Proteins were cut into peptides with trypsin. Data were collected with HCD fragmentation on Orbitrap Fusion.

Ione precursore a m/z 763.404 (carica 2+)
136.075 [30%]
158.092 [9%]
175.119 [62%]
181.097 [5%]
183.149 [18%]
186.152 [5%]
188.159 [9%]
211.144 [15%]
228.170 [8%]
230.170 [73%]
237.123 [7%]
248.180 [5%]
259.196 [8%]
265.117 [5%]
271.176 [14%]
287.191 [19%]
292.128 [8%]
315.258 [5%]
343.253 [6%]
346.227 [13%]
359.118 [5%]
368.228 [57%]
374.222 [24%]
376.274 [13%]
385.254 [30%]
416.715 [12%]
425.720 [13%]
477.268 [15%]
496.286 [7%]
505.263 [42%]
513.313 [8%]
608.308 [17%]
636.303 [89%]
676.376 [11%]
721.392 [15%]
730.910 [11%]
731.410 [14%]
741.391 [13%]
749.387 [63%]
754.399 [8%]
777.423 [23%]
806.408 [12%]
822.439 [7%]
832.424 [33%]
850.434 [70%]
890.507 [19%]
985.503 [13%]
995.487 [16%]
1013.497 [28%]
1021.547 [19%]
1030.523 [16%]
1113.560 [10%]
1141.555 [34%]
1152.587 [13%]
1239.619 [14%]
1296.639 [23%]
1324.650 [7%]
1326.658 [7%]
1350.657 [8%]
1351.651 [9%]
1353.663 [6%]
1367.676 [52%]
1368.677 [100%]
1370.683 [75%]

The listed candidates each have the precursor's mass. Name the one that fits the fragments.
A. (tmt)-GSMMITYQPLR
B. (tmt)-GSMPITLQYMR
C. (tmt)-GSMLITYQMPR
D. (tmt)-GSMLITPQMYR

A
Count of matched b and y ions: 17 for A, 7 for B, 7 for C and 7 for D.

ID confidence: 0.99
Fragment matches: y1 175.119, y3 385.254, y4 513.313, y5 676.376, y6 777.423, y7 890.507, y8 1021.547, y9 1152.587, y10 1239.619, b1 287.191, b2 374.222, b3 505.263, b4 636.303, b5 749.387, b6 850.434, b7 1013.497, b8 1141.555, y1-NH3 158.092, y2-NH3 271.176, y3-NH3 368.228, y4-NH3 496.286, b6-H2O 832.424, b7-H2O 995.487, a1 259.196, a2 346.227, a3 477.268, a4 608.308, a5 721.392, a6 822.439, a7 985.503, a8 1113.560, p-H2O++ 754.399, int(PL-CO) 183.149, int(PL) 211.144, int(TY-CO) 237.123, int(TY) 265.117, int(YQ) 292.128, Y immonium 136.075, cleaved tag 230.170